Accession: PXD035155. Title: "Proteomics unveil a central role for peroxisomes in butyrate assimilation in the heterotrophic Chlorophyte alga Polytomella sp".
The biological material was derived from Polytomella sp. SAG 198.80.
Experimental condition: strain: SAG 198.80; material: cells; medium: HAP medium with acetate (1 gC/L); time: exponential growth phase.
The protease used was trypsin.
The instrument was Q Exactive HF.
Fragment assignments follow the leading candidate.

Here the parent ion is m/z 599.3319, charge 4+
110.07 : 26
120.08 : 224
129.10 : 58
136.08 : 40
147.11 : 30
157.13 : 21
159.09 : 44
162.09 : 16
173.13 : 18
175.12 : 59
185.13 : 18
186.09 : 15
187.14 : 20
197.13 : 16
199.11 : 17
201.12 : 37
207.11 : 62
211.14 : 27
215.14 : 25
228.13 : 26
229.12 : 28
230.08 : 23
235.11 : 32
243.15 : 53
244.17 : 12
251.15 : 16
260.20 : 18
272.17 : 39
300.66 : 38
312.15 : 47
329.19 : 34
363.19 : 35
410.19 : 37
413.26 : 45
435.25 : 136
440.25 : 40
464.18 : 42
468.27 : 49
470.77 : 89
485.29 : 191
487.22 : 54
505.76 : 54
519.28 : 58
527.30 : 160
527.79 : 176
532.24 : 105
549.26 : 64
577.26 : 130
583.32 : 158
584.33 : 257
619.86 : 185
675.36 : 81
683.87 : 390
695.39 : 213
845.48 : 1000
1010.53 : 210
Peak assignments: 175.12 y1 +R; 272.17 y2 +P; 485.29 y4 +GR; 243.15 y4(2+); 527.30 y10(2+); 683.87 y13(2+) +EAL; 845.48 y16(2+) +PIL; 235.11 b2 +FS; 464.18 b4 +DN; 577.26 b5 +I; 468.27 y4-17; 695.39 y6-17; 675.36 y13-17(2+); 207.11 a2; 157.13 int(AL-28); 185.13 int(AL); 186.09 int(NA); 211.14 int(PI); 228.13 int(NI); 230.08 int(DN); 120.08 immonium F
Sequence: FSDNIKPILEALNAGVLNGRPR
Confidence: very likely, 90%
Competing matches: nothing close
Chemical formula: C106H176N32O31
Theoretical neutral mass: 2393.3179 Da
Precursor error: -8.1 ppm
Bond coverage: 9 of 21
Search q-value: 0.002
From protein: Uncharacterized protein (PPAR00522_LOCUS13885, A0A6U0WEY4)
Residues: 110-131